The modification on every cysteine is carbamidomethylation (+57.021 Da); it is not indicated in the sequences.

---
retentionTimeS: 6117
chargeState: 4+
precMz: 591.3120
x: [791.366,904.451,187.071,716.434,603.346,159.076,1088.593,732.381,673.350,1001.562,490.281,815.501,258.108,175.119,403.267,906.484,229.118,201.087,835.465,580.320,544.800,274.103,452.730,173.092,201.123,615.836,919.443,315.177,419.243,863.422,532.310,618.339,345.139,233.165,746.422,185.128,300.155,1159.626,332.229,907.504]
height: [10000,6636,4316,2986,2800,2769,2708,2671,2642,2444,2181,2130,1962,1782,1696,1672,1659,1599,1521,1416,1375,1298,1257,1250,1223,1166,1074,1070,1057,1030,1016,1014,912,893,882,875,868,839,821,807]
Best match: GTRPTYDLIDAASGEVIAEAGKK
How sure: 99%
Theoretical neutral mass: 2361.2176 Da
Share of listed intensity explained: 79%
Bond coverage: 15 of 22
Taxon: Ruegeria pomeroyi
Measured neutral mass: 2361.219 Da
Order taken from the database: G1-T2, P4-D7, G14-E15, G21-K23
Peak assignments: 791.366: b7, 904.451: b8, 187.071: internal-DA, 716.434: y7, 603.346: y6, 159.076: b2, 1088.593: y11, 673.350: y14++, 1001.562: y10, 815.501: y8, 258.108: internal-DAA, 403.267: y4, 229.118: internal-DL, 201.087: internal-AE, 580.320: y12++, 544.800: y11++, 274.103: internal-SGE, 452.730: b8++, 173.092: internal-AE-CO, 201.123: internal-DL-CO, 615.836: y13++, 315.177: b3, 532.310: y5, 345.139: internal-DAAS, 185.128: internal-IA, 300.155: internal-IDA, 1159.626: y12, 332.229: y3

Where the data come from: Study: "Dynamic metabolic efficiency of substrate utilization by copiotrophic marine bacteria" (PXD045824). Species listed for the study: Alteromonas macleodii and Ruegeria pomeroyi DSS-3. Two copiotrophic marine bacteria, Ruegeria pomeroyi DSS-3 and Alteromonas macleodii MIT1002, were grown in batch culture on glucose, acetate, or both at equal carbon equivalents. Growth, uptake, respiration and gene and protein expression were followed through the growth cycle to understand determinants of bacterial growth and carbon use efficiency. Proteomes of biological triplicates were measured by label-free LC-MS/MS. Sample conditions: strain: DSS-3; material: cells; medium: acetate. The protease used was trypsin. The instrument used was Orbitrap Fusion.